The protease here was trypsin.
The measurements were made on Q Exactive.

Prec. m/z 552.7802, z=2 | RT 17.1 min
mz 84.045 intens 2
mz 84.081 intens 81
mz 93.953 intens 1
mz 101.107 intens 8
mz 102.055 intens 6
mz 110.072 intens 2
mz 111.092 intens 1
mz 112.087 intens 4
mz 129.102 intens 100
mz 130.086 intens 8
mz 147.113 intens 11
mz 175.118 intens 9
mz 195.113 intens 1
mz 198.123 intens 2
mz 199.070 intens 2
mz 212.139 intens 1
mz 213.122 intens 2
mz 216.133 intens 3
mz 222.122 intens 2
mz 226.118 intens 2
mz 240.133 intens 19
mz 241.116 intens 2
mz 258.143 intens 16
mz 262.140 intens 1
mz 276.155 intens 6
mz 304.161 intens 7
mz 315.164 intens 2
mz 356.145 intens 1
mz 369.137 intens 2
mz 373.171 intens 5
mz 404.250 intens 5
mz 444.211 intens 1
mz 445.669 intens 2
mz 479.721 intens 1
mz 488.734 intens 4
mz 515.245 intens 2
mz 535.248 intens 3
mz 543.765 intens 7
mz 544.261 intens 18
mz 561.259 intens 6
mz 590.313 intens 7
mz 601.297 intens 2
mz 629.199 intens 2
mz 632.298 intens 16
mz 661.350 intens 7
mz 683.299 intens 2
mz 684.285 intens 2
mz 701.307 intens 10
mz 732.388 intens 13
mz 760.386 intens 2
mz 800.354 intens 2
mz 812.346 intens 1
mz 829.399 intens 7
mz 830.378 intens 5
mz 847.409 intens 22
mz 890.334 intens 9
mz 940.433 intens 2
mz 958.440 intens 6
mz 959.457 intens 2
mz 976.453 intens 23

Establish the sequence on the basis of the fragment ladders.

With m/z 552.7802 and charge 2+, the precursor has a neutral mass of 1103.546 Da.

Reading from the C-terminal end, the y series starts at water plus a proton (19.018):
y1 147.113: +128.095 = K
y2 276.155: +129.042 = E
y3 404.250: +128.095 = K
y? 590.313: +186.063 = a gap that may be W, or A + D, or E + G (this step gives no order)
y? 661.350: +71.037 = A
y? 732.388: +71.038 = A
y? 847.409: +115.021 = D
y? 976.453: +129.044 = E
Intact peptide (MH+) less the final y ion: 128.10 = K

Stepping through the b ions from the N-terminus, beginning from a proton (1.007):
b2 258.143: +257.136 = a gap that may be A + W, or E + K, or R + T (this step gives no order)
b3 373.171: +115.028 = D
b4 444.211: +71.040 = A
b5 515.245: +71.034 = A
b? 701.307: +186.062 = a gap that may be W, or A + D, or E + G (this step gives no order)
b? 829.399: +128.092 = K
b? 958.440: +129.041 = E
How far from the last b ion to MH+ minus water? 128.10 = K

That gives KEDAA[gap 186.062]KEK; these steps do not settle the rest.

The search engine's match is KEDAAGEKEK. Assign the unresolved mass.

Gap 186.062 -> GE (186.064)
Calculated mass 1103.546 Da; observed 1103.546 Da.

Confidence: near certain
Marked peaks: imm. E-H2O (84.05), imm. K-NH3 (84.08), a1 (101.11), imm. E (102.06), y1-H2O (129.10), y1-NH3 (130.09), y1 (147.11), b2-H2O (240.13), b2-NH3 (241.12), b2 (258.14), y2 (276.16), internal GEK (315.16), b3-NH3 (356.15), b3 (373.17), y3 (404.25), b4 (444.21), b9^2+ (479.72), y9^2+ (488.73), b5 (515.25), parent-H2O^2+ (543.77), parent-NH3^2+ (544.26), y5 (590.31), y6 (661.35), b7-H2O (683.30), b7-NH3 (684.29), b7 (701.31), y7 (732.39), b8 (829.40), y8-NH3 (830.38), y8 (847.41), b9-H2O (940.43), b9 (958.44), y9 (976.45)